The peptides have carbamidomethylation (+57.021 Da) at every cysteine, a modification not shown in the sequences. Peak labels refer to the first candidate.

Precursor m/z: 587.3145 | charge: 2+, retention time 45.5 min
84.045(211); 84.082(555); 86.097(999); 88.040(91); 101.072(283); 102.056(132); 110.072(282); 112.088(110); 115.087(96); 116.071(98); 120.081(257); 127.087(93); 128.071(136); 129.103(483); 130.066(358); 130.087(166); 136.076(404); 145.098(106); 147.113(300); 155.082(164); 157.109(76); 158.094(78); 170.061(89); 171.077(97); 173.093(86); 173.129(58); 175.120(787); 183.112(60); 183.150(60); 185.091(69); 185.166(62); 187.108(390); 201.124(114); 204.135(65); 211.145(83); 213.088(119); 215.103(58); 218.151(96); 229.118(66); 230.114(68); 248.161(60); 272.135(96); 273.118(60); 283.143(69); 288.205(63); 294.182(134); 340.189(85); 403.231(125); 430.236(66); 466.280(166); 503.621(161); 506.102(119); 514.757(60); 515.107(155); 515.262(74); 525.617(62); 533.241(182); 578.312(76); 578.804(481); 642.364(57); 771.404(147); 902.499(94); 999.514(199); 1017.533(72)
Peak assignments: 84.045 immonium E-H2O, 86.097 immonium L/I, 88.040 immonium D, 102.056 immonium E, 112.088 immonium R-NH3, 157.109 y1-H2O, 158.094 y1-NH3, 175.120 y1, 272.135 b2, 273.118 y2-NH3, 403.231 y3, 578.312 p-H2O++, 578.804 p-NH3++, 642.364 b6, 771.404 b7, 902.499 y8, 999.514 b9, 1017.533 y9
Ranked matches:
* RDSIVAELDR	99%
Mods: none
Calculated monoisotopic mass: 1172.6149 Da
Precursor error: -0.4 ppm
Matched intensity: 36%
Bonds covered: 5 of 9
Protein match: Coatomer subunit epsilon (COPE, O14579)

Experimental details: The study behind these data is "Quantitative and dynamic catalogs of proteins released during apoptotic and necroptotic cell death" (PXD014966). organism=Homo sapiens. Sample conditions: time: 7 h; method: label-free. The proteins had been digested by trypsin. The experiment used HCD for fragmentation.